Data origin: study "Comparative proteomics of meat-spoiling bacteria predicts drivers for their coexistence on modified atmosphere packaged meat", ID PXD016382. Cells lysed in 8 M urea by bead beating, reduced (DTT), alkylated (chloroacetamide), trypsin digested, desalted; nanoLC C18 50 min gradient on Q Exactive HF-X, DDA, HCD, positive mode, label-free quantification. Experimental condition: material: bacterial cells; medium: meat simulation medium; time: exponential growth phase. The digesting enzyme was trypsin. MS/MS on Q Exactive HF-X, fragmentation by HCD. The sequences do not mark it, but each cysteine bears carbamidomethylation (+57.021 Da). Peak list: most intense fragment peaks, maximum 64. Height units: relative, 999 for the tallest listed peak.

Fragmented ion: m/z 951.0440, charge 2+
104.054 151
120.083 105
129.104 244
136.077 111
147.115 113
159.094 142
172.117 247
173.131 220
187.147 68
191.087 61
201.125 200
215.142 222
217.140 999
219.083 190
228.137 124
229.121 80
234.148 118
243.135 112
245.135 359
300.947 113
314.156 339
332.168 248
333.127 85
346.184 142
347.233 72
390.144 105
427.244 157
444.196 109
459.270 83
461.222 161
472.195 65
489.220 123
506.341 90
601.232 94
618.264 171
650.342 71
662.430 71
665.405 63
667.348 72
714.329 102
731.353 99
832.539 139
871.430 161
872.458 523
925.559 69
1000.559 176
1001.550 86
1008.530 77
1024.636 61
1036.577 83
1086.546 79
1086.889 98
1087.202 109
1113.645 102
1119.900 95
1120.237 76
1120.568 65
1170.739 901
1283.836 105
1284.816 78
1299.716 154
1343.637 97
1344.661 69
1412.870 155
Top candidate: M(+15.99)ANGVEIPQLGLGVFLVK, 99%
Theoretical neutral mass: 1900.0492 Da | Protein's organism: Carnobacterium maltaromaticum | Neutral mass: 1900.073 Da | Residues whose order the peaks leave open: M1-A2, G4-V5, P8-L10, G11-L12, G13-V14, F15-V17
Fragment annotation: y11 (1170.74), y1-H2O (129.10), b2 (219.08), b6 (618.26), a5 (461.22), y13 (1412.87), Imm-M (104.05), y8 (832.54), int GLG (228.14), b5 (489.22), y1 (147.12), y12 (1283.84), Imm-F (120.08), b7-NH3 (714.33), b7 (731.35), b6-NH3 (601.23), y4 (506.34), b3 (333.13), b7-CH4SO (667.35), y6 (662.43), b5-NH3 (472.20), a2 (191.09)